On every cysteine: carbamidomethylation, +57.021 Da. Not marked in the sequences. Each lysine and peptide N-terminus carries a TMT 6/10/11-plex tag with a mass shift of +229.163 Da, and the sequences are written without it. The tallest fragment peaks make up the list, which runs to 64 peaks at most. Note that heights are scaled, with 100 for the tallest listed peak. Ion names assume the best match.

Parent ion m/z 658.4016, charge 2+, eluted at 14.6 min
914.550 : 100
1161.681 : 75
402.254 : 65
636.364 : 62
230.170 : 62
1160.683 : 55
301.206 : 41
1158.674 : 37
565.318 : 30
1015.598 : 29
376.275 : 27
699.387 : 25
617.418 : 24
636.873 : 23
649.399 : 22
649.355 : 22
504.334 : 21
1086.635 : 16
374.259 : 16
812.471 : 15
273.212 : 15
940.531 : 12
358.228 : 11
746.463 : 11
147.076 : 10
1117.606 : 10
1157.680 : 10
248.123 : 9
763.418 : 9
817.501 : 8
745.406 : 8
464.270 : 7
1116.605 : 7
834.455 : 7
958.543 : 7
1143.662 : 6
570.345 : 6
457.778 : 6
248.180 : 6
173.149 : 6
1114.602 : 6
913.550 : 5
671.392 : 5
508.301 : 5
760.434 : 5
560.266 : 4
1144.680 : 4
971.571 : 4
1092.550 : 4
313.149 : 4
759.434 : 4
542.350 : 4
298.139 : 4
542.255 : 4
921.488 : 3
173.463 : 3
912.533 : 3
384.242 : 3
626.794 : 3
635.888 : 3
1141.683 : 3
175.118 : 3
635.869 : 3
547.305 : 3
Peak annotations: [(376.275, "y1 +K"), (504.334, "y2 +Q"), (617.418, "y3 +I"), (746.463, "y4 +E"), (817.501, "y5 +A"), (914.550, "y6 +P"), (457.778, "y6²⁺"), (1015.598, "y7 +T"), (508.301, "y7²⁺"), (301.206, "b1 +A"), (402.254, "b2 +T"), (570.345, "b4 +PA"), (699.387, "b5 +E"), (812.471, "b6 +I"), (940.531, "b7 +Q"), (384.242, "b2-H2O"), (273.212, "a1"), (374.259, "a2"), (542.350, "a4"), (671.392, "a5"), (912.533, "a7"), (649.399, "p-H2O²⁺"), (298.139, "internal PAE"), (230.170, "intact tag")]
Putative IDs:
* ATPAEIQK (more likely than not, 65%)
* ATPAELQK (less likely, 35%)
The sequence fits with Ile and with Leu.
Measured neutral mass: 1314.789 Da

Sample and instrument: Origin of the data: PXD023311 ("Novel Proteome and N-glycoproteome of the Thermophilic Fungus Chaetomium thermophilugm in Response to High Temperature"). The sample analysed here came from Thermochaetoides thermophila. Conditions of this sample: strain: CGMCC 3.17990; material: mycelium; medium: CCM medium; time: 3 days growth; temperature: 30, 50 and 55 °C mixed in one TMT set; fraction: 2. Proteins were digested with trypsin. Mass spectrometer Q Exactive Plus, fragmentation HCD.